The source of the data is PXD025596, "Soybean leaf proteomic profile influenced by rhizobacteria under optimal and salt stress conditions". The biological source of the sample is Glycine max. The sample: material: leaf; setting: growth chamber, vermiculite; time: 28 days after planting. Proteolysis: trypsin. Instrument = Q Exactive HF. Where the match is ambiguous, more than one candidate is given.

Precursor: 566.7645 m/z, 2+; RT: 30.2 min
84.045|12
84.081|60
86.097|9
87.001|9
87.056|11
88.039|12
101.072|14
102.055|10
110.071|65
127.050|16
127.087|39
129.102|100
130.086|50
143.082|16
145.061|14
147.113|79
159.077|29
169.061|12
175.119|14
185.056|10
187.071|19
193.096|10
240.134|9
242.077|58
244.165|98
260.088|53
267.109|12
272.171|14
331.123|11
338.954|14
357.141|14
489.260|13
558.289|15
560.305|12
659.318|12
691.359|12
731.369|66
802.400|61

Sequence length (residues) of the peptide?
The peptide is 13 residues long.

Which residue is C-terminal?
K, lysine.

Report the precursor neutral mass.
(m/z − 1.00728) × 2 = 1131.514 Da.

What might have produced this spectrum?
- GSDAAGNASSAPK | secure, 99%

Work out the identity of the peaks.
129.10 [y1-18], 244.17 [y2], 147.11 [y1], 731.37 [y8], 802.40 [y9], 84.08 [K-17 immonium], 242.08 [b3-18], 260.09 [b3], 130.09 [y1-17], 159.08 [internal-AS], 187.07 [internal-DA], 143.08 [internal-AA], 127.05 [b2-18], 145.06 [b2], 88.04 [D immonium], 560.31 [y6], 87.06 [N immonium], 331.12 [b4]